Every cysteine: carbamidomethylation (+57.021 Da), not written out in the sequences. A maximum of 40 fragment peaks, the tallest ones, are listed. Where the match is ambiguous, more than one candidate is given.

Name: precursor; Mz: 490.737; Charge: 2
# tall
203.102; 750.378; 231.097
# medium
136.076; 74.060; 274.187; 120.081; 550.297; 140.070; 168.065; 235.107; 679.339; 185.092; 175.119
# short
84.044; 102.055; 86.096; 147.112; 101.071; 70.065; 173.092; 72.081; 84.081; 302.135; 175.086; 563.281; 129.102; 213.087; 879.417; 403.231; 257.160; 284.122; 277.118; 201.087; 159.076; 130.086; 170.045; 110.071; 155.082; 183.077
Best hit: TEAEFEVR (99%)
Explained intensity: 70% | Bonds covered: 7 of 7 | Order not shown by the fragments: none
Peak identities:
mz,ion
72.081,imm(V)
74.060,a1
84.044,imm(E-H2O)
102.055,imm(E)
120.081,imm(F)
173.092,int(EA-CO)
175.119,y1
183.077,int(EA-H2O)
201.087,int(EA)
203.102,a2
213.087,b2-H2O
231.097,b2
257.160,y2-NH3
274.187,y2
277.118,int(EF)
284.122,b3-H2O
302.135,b3
403.231,y3
550.297,y4
679.339,y5
750.378,y6
879.417,y7

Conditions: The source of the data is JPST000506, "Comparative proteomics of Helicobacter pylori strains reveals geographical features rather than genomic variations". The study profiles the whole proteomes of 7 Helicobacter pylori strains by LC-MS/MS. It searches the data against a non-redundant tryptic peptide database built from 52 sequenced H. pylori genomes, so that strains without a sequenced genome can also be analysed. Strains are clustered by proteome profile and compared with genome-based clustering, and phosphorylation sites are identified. The proteins underwent trypsin digestion.